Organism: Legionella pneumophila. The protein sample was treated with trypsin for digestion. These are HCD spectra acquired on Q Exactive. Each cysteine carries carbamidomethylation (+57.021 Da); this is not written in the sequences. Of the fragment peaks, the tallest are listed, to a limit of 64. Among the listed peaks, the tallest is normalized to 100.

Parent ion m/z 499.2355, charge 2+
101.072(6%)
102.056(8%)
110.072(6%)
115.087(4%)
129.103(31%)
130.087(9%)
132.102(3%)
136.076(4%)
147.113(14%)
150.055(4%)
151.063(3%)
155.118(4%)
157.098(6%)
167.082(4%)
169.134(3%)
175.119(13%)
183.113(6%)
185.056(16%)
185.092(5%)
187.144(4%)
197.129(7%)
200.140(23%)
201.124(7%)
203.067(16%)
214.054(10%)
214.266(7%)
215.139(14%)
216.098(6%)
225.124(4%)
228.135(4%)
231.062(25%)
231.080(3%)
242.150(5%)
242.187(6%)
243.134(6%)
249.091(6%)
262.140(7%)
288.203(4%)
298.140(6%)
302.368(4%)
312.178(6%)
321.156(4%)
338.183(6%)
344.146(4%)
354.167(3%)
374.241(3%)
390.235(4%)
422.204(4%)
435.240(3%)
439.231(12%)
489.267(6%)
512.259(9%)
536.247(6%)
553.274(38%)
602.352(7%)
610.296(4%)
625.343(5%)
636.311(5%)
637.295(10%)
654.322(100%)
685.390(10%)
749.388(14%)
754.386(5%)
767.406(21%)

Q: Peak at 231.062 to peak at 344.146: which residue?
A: Here the gap is 113.084, a match for leucine or isoleucine (L/I) with its residue mass of 113.084.

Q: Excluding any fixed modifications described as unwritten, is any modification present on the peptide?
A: No modifications to list.

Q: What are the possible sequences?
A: DDITNTYR
Chance of being right: 99%

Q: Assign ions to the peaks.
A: 654.322 y5; 553.274 y4; 231.062 b2; 767.406 y6; 203.067 a2; 749.388 y6-H2O; 215.139 IT internal; 175.119 y1; 439.231 y3; 637.295 y5-NH3; 197.129 IT-H2O internal; 338.183 y2; 216.098 TN internal; 536.247 y4-NH3; 636.311 y5-H2O; 344.146 b3; 136.076 imm. Y; 321.156 y2-NH3; 422.204 y3-NH3; 187.144 IT-CO internal

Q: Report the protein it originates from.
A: ABC transporter substrate-binding protein (JBJ86_14380, A0AAN5T1Y5), residues 307 to 314.